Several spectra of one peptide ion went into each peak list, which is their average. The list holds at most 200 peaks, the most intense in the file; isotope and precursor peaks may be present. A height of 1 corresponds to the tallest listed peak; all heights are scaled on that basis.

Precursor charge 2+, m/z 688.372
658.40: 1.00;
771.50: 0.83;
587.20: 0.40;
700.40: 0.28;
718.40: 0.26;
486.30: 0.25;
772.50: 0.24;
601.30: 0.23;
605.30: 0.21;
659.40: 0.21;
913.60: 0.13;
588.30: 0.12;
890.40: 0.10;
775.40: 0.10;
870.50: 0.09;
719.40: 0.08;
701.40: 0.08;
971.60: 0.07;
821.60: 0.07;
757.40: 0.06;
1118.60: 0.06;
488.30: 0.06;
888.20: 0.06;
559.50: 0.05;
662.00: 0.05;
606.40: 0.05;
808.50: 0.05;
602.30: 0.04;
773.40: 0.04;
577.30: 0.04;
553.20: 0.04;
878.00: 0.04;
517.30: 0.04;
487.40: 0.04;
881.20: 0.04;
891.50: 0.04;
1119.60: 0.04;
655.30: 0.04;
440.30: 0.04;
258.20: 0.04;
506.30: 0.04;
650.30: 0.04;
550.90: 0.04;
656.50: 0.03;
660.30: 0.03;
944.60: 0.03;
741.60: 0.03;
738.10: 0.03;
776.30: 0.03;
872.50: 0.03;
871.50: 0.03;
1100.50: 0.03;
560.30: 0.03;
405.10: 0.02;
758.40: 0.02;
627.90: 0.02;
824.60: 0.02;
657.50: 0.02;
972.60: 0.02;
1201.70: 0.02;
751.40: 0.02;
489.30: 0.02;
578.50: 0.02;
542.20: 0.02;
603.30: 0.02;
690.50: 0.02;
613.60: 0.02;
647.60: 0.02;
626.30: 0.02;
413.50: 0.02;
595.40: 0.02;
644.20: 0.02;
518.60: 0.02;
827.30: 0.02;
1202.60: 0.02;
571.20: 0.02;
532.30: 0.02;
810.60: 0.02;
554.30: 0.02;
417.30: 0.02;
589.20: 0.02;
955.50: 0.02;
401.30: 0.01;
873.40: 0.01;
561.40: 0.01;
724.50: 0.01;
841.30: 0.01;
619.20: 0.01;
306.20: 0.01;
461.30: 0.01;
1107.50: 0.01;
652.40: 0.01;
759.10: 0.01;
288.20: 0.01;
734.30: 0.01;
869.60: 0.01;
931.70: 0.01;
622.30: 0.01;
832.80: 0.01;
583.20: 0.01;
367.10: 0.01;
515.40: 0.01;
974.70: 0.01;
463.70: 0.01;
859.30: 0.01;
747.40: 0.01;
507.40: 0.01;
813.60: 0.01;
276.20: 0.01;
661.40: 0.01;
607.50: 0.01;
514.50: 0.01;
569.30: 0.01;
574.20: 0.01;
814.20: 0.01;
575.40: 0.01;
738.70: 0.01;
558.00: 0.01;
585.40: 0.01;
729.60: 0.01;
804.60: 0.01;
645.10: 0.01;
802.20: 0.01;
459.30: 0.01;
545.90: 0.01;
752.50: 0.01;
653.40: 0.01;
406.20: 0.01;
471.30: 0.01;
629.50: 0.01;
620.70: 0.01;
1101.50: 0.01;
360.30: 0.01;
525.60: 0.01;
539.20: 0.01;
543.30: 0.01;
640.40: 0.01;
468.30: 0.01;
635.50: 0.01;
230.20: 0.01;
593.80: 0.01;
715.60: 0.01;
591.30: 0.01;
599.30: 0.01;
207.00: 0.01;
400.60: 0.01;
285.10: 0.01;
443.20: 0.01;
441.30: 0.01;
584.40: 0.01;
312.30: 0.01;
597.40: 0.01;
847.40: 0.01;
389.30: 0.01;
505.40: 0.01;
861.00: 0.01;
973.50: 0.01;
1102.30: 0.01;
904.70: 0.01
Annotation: 405.10 b3, 406.20 b3 iso1, 486.30 y4, 487.40 y4 iso1, 488.30 b4-H2O, 489.30 b4-H2O iso1, 506.30 b4, 507.40 b4 iso1, 577.30 a5, 587.20 b5-H2O, 588.30 b5-H2O iso1, 601.30 y5, 602.30 y5 iso1, 605.30 b5, 606.40 b5 iso1, 658.40 y6, 659.40 y6 iso1, 700.40 b6-H2O, 701.40 b6-H2O iso1, 718.40 b6, 719.40 b6 iso1, 757.40 b7-H2O, 758.40 b7-H2O iso1, 771.50 y7, 772.50 y7 iso1, 775.40 b7, 776.30 b7 iso1, 870.50 y8, 871.50 y8 iso1, 872.50 b8-H2O, 873.40 b8-H2O iso1, 890.40 b8, 891.50 b8 iso1, 971.60 y9, 972.60 y9 iso1, 1100.50 b10, 1101.50 b10 iso1, 1118.60 y10, 1119.60 y10 iso1, 1201.70 b11, 1202.60 b11 iso1
Shortlist: {"AWFTVLGDPLTR": "near certain"}
Chemical formula: C65H98N16O17
Theoretical neutral mass: 1374.7296 Da
Intensity explained: 71%
Backbone bonds with an ion: 9 of 11
Source protein: Macrolide export protein MacA (macA, P75830)
Stretches of unproven order: A1-W2, P9-L10

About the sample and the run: The sample was obtained from Escherichia coli. Fragmentation mode: CID. MS2 resolution: low (0.5 m/z tolerance).